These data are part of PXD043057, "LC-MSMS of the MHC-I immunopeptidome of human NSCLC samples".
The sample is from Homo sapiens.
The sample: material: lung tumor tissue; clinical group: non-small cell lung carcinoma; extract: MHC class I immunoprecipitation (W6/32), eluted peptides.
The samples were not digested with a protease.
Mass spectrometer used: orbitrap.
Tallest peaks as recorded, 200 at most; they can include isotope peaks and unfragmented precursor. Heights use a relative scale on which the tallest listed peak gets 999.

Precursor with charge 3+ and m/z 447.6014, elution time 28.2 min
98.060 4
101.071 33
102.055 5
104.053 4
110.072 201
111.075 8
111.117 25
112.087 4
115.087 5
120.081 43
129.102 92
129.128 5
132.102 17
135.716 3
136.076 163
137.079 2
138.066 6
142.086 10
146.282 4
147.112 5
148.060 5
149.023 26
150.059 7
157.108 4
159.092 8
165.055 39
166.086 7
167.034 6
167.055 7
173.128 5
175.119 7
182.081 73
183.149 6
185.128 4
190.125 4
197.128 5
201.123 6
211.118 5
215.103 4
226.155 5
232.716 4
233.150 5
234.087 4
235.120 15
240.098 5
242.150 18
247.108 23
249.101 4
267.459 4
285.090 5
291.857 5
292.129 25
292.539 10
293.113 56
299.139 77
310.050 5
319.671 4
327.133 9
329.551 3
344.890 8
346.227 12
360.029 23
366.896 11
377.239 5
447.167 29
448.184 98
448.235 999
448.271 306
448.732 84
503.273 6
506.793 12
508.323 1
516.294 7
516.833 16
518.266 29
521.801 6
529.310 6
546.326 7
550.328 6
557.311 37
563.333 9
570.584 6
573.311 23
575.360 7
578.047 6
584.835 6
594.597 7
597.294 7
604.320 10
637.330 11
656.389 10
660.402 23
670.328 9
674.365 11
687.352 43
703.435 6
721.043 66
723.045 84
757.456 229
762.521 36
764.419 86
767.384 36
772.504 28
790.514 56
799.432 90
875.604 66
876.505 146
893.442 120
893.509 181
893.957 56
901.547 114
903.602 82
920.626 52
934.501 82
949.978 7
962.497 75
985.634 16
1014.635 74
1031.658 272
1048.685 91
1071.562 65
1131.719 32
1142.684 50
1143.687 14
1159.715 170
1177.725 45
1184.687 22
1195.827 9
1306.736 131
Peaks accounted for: 101.071: Imm-Q; 110.072: Imm-H; 111.075: Imm-H 13C; 112.087: Imm-R-NH3; 136.076: Imm-Y; 137.079: Imm-Y 13C; 157.108: b2++; 182.081: y1; 292.129: y2-H2O; 293.113: y2-NH3; 346.227: b5++; 546.326: b4-NH3; 762.521: a6; 772.504: b6-H2O; 790.514: b6; 875.604: a7; 903.602: b7; 1014.635: b8-NH3; 1031.658: b8; 1131.719: a9; 1142.684: b9-NH3; 1143.687: b9-NH3 13C; 1159.715: b9; 1184.687: y9
Interpretation: RRHIKVIQQY (very high)
Monoisotopic mass: 1339.7837 Da
Error: -1.0 ppm
Cleavages seen: 7 of 9
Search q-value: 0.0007
From protein: Nck-associated protein 1-like (NCKAP1L, P55160)
Protein positions: 419-428
Organism: Homo sapiens
Observed mass: 1339.782 Da
Residues the ladder does not order: H3-K5